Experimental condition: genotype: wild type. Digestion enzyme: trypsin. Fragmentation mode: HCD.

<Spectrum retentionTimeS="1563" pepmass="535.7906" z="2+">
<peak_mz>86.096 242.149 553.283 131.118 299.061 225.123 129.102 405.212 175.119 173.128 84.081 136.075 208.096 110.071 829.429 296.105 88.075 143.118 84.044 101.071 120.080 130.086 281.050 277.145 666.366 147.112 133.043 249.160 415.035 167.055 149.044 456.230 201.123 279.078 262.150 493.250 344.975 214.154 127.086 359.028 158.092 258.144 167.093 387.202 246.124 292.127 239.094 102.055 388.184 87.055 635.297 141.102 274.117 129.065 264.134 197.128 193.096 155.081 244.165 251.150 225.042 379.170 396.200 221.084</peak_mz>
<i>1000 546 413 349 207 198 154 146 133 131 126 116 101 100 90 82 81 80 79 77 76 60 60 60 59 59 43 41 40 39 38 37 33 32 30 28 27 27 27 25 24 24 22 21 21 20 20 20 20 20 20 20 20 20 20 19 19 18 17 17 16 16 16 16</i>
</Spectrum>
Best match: LQYLPGSHR (high, 99%)
Modifications: none
Theoretical neutral mass: 1069.5669 Da
Share of listed intensity explained: 59%
Bonds covered: 5 of 8
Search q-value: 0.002
Specificity: one end was not made by the enzyme
Stretches of unproven order: L1-Q2, G6-H8
Peaks accounted for: 84.044 is immonium Q-NH3; 86.096 is immonium L/I; 101.071 is immonium Q; 110.071 is immonium H; 127.086 is internal-PG-CO; 136.075 is immonium Y; 155.081 is internal-PG; 158.092 is y1-NH3; 175.119 is y1; 214.154 is a2; 225.123 is b2-NH3; 242.149 is b2; 264.134 is internal-QY-CO; 277.145 is y5++; 292.127 is internal-QY; 379.170 is internal-PGSH; 387.202 is b3-H2O; 388.184 is b3-NH3; 405.212 is b3; 456.230 is y4; 553.283 is y5; 666.366 is y6; 829.429 is y7